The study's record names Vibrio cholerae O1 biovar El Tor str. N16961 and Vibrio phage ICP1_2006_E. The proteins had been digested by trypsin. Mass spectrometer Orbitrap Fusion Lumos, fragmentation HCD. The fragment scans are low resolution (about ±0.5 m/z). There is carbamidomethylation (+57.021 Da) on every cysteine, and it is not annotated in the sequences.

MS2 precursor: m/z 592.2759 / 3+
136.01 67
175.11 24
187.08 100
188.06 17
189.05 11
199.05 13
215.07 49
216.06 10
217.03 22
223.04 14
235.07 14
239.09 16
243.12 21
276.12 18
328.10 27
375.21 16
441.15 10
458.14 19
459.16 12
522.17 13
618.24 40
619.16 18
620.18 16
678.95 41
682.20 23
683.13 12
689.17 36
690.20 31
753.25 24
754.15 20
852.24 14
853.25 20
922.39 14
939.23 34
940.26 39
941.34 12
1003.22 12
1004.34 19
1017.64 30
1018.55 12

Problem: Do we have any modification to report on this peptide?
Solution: Yes. Modification list: oxidation on M12.

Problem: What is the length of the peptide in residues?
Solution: Residues: 15.

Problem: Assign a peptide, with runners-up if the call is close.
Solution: DVIESEVSYACM[Oxidation]VTR - 99%

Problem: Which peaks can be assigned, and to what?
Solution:
* 175.11 = y(1)
* 276.12 = y(2)
* 375.21 = y(3)
* 522.17 = y(4)
* 682.20 = y(5)
* 753.25 = y(6)
* 215.07 = b(2)
* 328.10 = b(3)
* 618.24 = b(11)-H2O^2
* 187.08 = a(2)
* 136.01 = imm(Y)
* 683.13 = y(5) iso1

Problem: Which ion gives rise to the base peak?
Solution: m/z 187.08 = a(2); the first 2 residues (DV), charge 1+, minus CO.

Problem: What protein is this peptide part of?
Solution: Putative major head protein (ORF122, F1D1E5, Vibrio phage), residues 313 to 327.

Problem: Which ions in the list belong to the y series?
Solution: y1, y2, y3, y4, y5 and y6.

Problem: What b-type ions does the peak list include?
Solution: b2 and b3.